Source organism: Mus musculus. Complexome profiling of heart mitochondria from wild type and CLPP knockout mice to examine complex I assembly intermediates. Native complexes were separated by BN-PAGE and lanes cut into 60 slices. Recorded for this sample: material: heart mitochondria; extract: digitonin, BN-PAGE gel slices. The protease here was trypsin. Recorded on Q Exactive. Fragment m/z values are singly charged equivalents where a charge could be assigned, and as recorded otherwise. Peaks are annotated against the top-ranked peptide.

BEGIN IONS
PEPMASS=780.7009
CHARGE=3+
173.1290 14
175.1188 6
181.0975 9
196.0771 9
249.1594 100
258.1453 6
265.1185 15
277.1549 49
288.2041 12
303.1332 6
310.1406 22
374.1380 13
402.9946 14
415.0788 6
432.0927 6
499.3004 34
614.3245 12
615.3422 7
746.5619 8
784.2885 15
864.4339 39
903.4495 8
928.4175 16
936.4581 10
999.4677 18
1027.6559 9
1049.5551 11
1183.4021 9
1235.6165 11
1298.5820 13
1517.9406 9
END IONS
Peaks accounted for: {"y1": 175.12, "y2": 288.20, "y7": 928.42, "y8": 999.47, "y11": 1298.58, "b2": 277.15, "y4-CH4SO": 499.30, "y5-CH4SO": 614.32, "a2": 249.16, "internal-YT": 265.12, "internal-PM[+15.9949]E": 374.14}
Putative peptide: IYTPM[+15.9949]EYKGELASYDM[+15.9949]QLR, probability 90%
Precursor error: -0.2 ppm
Matched intensity: 56%
Bonds covered: 6 of 18
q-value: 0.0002
Protein match: Isocitrate dehydrogenase [NAD] subunit, mitochondrial (Idh3b, Q91VA7)
Taxon: Mus musculus